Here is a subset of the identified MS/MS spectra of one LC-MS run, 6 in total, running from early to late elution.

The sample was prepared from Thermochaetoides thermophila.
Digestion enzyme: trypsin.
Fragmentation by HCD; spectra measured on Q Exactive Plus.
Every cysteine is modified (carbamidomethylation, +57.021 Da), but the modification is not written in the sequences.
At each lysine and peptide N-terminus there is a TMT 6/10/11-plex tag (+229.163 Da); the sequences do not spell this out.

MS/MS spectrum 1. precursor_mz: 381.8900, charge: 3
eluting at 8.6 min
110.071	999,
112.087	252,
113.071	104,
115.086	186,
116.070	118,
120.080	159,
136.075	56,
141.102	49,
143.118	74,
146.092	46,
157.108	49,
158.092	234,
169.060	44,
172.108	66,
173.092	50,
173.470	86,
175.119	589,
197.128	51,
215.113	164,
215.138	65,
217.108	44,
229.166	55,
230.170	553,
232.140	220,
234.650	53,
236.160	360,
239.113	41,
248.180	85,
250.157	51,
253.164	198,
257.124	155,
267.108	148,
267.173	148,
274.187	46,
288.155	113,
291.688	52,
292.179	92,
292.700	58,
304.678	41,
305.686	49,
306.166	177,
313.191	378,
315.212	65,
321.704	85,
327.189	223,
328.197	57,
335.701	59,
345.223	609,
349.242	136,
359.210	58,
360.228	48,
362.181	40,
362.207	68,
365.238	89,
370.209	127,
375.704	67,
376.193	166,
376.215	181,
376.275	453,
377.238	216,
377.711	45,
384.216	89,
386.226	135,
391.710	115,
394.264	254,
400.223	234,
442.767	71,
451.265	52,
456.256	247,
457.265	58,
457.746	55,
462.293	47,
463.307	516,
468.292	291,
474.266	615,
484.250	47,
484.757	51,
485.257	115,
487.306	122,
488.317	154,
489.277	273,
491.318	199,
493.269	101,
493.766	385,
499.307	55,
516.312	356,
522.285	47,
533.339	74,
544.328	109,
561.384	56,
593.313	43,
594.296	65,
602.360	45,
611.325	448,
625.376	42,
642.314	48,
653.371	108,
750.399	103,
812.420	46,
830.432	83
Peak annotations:
175.119  y_1 +R
232.140  y_2 +G
345.223  y_3 +L
474.266  y_4 +E
611.325  y_5 +H
306.166  y_5²⁺
384.216  y_6²⁺ +R
377.238  b_1 +F
533.339  b_2 +R
267.173  b_2²⁺
335.701  b_3²⁺ +H
400.223  b_4²⁺ +E
157.108  y_1-H2O
158.092  y_1-NH3
215.113  y_2-NH3
328.197  y_3-NH3
456.256  y_4-H2O
593.313  y_5-H2O
594.296  y_5-NH3
750.399  y_6-NH3
375.704  y_6-NH3²⁺
516.312  b_2-NH3
653.371  b_3-NH3
327.189  b_3-NH3²⁺
391.710  b_4-NH3²⁺
349.242  a_1
376.215  precursor-NH3³⁺
239.113  int(HE-CO)
267.108  int(HE)
110.071  imm(H)
112.087  imm(R-NH3)
120.080  imm(F)
230.170  cleaved tag
Top hit: FRHELGR - 99%
PTMs: only the fixed ones
Theoretical neutral mass: 1142.6512 Da
Share of listed intensity explained: 51%
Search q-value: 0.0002
Protein: L-lactate dehydrogenase (CTHT_0055530, G0SC13)
Organism: Chaetomium thermophilum

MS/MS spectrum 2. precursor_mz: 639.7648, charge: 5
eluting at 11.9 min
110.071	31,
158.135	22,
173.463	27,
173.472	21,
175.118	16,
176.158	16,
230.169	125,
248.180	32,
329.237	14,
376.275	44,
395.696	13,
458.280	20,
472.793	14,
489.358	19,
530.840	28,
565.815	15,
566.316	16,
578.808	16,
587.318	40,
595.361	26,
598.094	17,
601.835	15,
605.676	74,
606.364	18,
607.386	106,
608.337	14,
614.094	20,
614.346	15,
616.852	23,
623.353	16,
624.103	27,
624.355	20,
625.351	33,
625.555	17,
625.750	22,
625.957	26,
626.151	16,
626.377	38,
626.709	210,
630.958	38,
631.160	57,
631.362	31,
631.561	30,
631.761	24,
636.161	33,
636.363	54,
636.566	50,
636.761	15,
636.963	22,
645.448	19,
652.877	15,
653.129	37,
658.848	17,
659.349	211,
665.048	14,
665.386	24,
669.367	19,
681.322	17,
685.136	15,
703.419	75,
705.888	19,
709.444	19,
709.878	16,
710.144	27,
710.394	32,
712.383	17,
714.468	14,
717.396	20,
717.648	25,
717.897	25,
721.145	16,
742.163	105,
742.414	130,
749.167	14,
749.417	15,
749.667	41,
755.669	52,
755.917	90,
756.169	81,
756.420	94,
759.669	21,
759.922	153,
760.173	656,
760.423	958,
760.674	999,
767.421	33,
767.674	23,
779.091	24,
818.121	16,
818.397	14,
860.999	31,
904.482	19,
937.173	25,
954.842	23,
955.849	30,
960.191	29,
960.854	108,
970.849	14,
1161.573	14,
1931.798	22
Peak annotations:
376.275  y_1 +K
606.364  y_3 +TE
703.419  y_4 +P
530.840  y_5²⁺ +K
595.361  y_6²⁺ +E
626.709  y_10³⁺
665.048  y_11³⁺ +D
329.237  b_1 +V
458.280  b_2 +E
587.318  b_3 +E
472.793  b_4²⁺ +K
601.835  b_6²⁺ +EE
659.349  b_7²⁺ +D
709.878  b_8²⁺ +T
669.367  b_11³⁺ +KTE
712.383  b_12³⁺ +E
636.161  precursor-H2O⁵⁺
636.363  precursor-NH3⁵⁺
230.169  cleaved tag
636.566  precursor-NH3⁵⁺ 13C
636.761  precursor-NH3⁵⁺ 13C2
636.963  precursor-NH3⁵⁺ 13C3
665.386  y_11³⁺ 13C
Top hit: VEEKEEDTKTEEKPTEK - 90%
PTMs: only the fixed ones
Theoretical neutral mass: 3193.7944 Da
Share of listed intensity explained: 18%
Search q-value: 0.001
Protein: Uncharacterized protein (CTHT_0045800, G0S9G5)
Organism: Chaetomium thermophilum

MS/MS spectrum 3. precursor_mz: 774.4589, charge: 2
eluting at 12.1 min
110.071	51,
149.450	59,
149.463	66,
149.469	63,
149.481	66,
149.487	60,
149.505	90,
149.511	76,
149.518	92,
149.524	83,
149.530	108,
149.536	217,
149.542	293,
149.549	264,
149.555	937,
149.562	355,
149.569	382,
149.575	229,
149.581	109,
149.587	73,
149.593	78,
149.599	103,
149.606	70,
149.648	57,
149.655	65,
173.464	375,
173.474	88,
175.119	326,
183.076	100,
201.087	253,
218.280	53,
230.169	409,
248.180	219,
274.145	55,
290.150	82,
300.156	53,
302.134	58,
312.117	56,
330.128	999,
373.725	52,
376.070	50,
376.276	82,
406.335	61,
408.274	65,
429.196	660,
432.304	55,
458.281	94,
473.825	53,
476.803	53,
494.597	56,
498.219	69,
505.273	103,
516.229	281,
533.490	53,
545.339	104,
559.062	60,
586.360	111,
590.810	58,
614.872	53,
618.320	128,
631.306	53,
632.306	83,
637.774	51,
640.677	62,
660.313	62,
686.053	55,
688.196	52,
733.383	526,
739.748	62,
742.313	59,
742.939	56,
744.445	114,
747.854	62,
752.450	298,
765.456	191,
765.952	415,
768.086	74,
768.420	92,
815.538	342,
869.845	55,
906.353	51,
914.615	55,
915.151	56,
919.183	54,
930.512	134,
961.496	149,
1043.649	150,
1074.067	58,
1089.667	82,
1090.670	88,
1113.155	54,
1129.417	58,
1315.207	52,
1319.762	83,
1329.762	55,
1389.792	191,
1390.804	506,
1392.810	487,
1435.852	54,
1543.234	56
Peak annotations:
175.119  y_1 +R
505.273  y_4 +QTT
733.383  y_6 +VE
961.496  y_8 +LD
815.538  b_3 +KLD
914.615  b_4 +V
1043.649  b_5 +E
586.360  b_6²⁺ +Q
765.456  precursor-H2O²⁺
765.952  precursor-NH3²⁺
230.169  cleaved tag
Top hit: KLDVEQTTR - 98%
PTMs: only the fixed ones
Theoretical neutral mass: 1546.9085 Da
Share of listed intensity explained: 19%
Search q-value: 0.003
Protein: General alpha-glucoside permease (CTHT_0027210, G0S6X5)
Organism: Chaetomium thermophilum

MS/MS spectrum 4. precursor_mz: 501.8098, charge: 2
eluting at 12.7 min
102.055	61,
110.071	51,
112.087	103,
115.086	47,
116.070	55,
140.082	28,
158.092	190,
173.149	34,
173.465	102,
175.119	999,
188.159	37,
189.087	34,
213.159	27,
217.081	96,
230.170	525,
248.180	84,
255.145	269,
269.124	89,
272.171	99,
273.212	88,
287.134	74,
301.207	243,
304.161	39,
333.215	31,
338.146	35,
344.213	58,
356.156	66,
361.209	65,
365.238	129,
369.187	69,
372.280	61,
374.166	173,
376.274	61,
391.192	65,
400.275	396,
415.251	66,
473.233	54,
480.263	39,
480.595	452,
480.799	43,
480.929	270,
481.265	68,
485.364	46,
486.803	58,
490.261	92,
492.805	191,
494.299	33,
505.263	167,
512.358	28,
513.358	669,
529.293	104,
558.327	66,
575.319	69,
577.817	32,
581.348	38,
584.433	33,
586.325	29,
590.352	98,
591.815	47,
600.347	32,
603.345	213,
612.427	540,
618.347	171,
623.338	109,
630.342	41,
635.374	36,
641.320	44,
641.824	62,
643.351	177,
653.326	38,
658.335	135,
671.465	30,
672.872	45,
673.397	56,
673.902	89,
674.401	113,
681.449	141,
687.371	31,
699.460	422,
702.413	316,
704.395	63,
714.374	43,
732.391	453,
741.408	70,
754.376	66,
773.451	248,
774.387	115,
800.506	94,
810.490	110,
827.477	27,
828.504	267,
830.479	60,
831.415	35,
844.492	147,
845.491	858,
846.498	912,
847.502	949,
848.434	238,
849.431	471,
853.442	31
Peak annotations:
175.119  y_1 +R
304.161  y_2 +E
391.192  y_3 +S
490.261  y_4 +V
603.345  y_5 +I
702.413  y_6 +V
301.207  b_1 +A
400.275  b_2 +V
513.358  b_3 +I
612.427  b_4 +V
699.460  b_5 +S
828.504  b_6 +E
158.092  y_1-NH3
287.134  y_2-NH3
374.166  y_3-NH3
473.233  y_4-NH3
586.325  y_5-NH3
681.449  b_5-H2O
810.490  b_6-H2O
273.212  a_1
372.280  a_2
485.364  a_3
584.433  a_4
671.465  a_5
800.506  a_6
492.805  precursor-H2O²⁺
102.055  imm(E)
112.087  imm(R-NH3)
230.170  cleaved tag
Top hit: AVIVSER - 99%
PTMs: only the fixed ones
Theoretical neutral mass: 1001.6072 Da
Share of listed intensity explained: 40%
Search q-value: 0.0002
Protein: Clustered mitochondria protein homolog (CLU1, G0S6Y4)
Organism: Chaetomium thermophilum
Looks chimeric with: MGSINPR (2+), giving y_2 272.171, b_3 505.263, b_4 618.347, y_6 643.351, b_5 732.391

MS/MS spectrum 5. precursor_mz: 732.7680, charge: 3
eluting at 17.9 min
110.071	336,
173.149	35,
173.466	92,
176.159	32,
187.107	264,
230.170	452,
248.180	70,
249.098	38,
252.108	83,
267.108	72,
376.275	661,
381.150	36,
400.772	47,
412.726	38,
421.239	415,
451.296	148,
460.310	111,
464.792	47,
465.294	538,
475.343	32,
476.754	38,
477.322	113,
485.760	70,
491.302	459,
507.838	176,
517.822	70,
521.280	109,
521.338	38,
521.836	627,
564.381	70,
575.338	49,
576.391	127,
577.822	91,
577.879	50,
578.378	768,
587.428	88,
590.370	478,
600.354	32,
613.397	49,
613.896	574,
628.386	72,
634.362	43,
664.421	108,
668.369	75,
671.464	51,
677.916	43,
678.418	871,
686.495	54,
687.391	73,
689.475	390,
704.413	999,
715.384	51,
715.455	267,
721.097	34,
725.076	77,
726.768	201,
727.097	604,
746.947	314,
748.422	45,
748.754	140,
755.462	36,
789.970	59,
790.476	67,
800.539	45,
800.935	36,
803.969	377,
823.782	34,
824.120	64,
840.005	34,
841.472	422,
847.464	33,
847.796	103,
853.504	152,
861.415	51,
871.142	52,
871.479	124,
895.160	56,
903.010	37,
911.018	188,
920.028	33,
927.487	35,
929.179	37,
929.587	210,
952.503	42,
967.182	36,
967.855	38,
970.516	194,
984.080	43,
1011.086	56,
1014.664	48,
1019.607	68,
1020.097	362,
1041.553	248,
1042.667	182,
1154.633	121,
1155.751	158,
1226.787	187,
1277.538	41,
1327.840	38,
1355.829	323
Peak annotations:
376.275  y_1 +K
491.302  y_2 +D
590.370  y_3 +V
704.413  y_4 +N
841.472  y_5 +H
421.239  y_5²⁺
970.516  y_6 +E
485.760  y_6²⁺
1041.553  y_7 +A
521.280  y_7²⁺
1154.633  y_8 +L
577.822  y_8²⁺
634.362  y_9²⁺ +I
587.428  b_1 +K
686.495  b_2 +V
800.539  b_3 +N
400.772  b_3²⁺
929.587  b_4 +E
465.294  b_4²⁺
1042.667  b_5 +I
521.836  b_5²⁺
1155.751  b_6 +L
578.378  b_6²⁺
1226.787  b_7 +A
613.896  b_7²⁺
1355.829  b_8 +E
678.418  b_8²⁺
746.947  b_9²⁺ +H
803.969  b_10²⁺ +N
853.504  b_11²⁺ +V
911.018  b_12²⁺ +D
687.391  y_4-NH3
412.726  y_5-NH3²⁺
952.503  y_6-H2O
476.754  y_6-H2O²⁺
1014.664  a_5
1327.840  a_8
726.768  precursor-H2O³⁺
727.097  precursor-NH3³⁺
249.098  int(EH-H2O)
252.108  int(HN)
267.108  int(EH)
381.150  int(EHN)
110.071  imm(H)
230.170  cleaved tag
Top hit: KVNEILAEHNVDK - 99%
PTMs: only the fixed ones
Theoretical neutral mass: 2195.2883 Da
Share of listed intensity explained: 73%
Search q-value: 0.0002
Protein: 2-oxoglutarate reductase (CTHT_0028080, G0S7G7)
Organism: Chaetomium thermophilum

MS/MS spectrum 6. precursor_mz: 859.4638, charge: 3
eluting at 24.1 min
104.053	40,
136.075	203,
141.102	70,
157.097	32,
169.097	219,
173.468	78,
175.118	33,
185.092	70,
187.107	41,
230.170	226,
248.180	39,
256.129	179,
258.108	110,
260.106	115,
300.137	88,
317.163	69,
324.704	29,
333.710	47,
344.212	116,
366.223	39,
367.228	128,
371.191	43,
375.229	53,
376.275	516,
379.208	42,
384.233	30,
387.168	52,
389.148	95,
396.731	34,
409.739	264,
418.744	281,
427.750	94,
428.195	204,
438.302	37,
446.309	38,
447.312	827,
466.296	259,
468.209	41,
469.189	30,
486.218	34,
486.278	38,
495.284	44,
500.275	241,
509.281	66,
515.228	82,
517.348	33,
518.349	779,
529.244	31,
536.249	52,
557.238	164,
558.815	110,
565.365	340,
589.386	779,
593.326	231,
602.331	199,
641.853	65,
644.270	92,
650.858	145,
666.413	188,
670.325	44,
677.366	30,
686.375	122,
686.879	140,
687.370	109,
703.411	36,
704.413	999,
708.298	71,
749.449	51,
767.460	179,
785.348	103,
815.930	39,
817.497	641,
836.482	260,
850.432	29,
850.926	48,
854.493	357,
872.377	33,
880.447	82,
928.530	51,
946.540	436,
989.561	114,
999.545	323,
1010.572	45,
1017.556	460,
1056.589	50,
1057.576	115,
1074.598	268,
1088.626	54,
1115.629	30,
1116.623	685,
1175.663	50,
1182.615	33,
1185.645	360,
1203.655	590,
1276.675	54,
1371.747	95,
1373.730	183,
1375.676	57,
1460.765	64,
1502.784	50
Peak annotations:
376.275  y_1 +K
447.312  y_2 +A
518.349  y_3 +A
589.386  y_4 +A
704.413  y_5 +D
817.497  y_6 +L
946.540  y_7 +E
1074.598  y_8 +Q
1276.675  y_10 +AM
1373.730  y_11 +P
687.370  y_11²⁺
1460.765  y_12 +S
367.228  b_1 +H
466.296  b_2 +V
565.365  b_3 +V
666.413  b_4 +T
333.710  b_4²⁺
767.460  b_5 +T
384.233  b_5²⁺
854.493  b_6 +S
427.750  b_6²⁺
1017.556  b_7 +Y
509.281  b_7²⁺
1116.623  b_8 +V
558.815  b_8²⁺
1203.655  b_9 +S
602.331  b_9²⁺
650.858  b_10²⁺ +P
1371.747  b_11 +A
686.375  b_11²⁺
1502.784  b_12 +M
815.930  b_13²⁺ +Q
880.447  b_14²⁺ +E
928.530  y_7-H2O
1056.589  y_8-H2O
1057.576  y_8-NH3
324.704  b_4-H2O²⁺
749.449  b_5-H2O
375.229  b_5-H2O²⁺
836.482  b_6-H2O
418.744  b_6-H2O²⁺
999.545  b_7-H2O
500.275  b_7-H2O²⁺
1185.645  b_9-H2O
593.326  b_9-H2O²⁺
641.853  b_10-H2O²⁺
677.366  b_11-H2O²⁺
438.302  a_2
989.561  a_7
1088.626  a_8
1175.663  a_9
141.102  int(PA-CO)
157.097  int(SP-CO)
169.097  int(PA)
185.092  int(SP)
187.107  int(VS)
256.129  int(SPA)
258.108  int(QE)
260.106  int(MQ)
300.137  int(PAM)
371.191  int(QEL)
387.168  int(SPAM)
389.148  int(MQE)
428.195  int(PAMQ)
486.218  int(QELD)
557.238  int(PAMQE)
670.325  int(PAMQEL)
104.053  imm(M)
136.075  imm(Y)
230.170  cleaved tag
686.879  b_11²⁺ 13C
Top hit: HVVTTSYVSPAMQELDAAAK - 99%
PTMs: only the fixed ones
Theoretical neutral mass: 2575.3722 Da
Share of listed intensity explained: 90%
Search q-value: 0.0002
Protein: Saccharopine dehydrogenase [NADP(+), L-glutamate-forming] (CTHT_0065790, G0SGC1)
Organism: Chaetomium thermophilum